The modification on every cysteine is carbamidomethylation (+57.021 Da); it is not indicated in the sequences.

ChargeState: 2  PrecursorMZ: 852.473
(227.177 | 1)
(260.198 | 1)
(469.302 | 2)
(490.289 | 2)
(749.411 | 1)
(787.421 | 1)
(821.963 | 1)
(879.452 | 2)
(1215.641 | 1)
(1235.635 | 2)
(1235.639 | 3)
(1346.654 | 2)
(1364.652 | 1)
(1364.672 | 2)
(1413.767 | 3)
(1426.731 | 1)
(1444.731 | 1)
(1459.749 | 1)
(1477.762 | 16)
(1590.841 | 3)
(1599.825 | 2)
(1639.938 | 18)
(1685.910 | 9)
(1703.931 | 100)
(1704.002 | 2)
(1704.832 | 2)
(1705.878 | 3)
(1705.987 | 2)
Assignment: IILENGGKELM(+15.99)TEIK, 0.99
PTMs: oxidation on M11 | Calculated monoisotopic mass: 1702.9175 Da | Matched intensity: 76% | Observed mass: 1702.931 Da
Peak identities:
1703.931: precursor
1477.762: y13
1590.841: y14
1413.767: y13-64
1364.672: y12
490.289: y4
1235.635: y11
469.302: b4
879.452: y7
1346.654: y12-18
787.421: y14-17^2
1459.749: y13-18
260.198: y2
1444.731: b13
1426.731: b13-18
227.177: b2

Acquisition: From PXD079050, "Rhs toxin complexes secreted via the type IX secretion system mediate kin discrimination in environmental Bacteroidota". Sample: Chryseobacterium nematophagum. Sample details: material: culture supernatant (secreted proteins); time: overnight culture; extract: TCA precipitation. Peptides were generated by digestion with trypsin. The data come from timsTOF HT.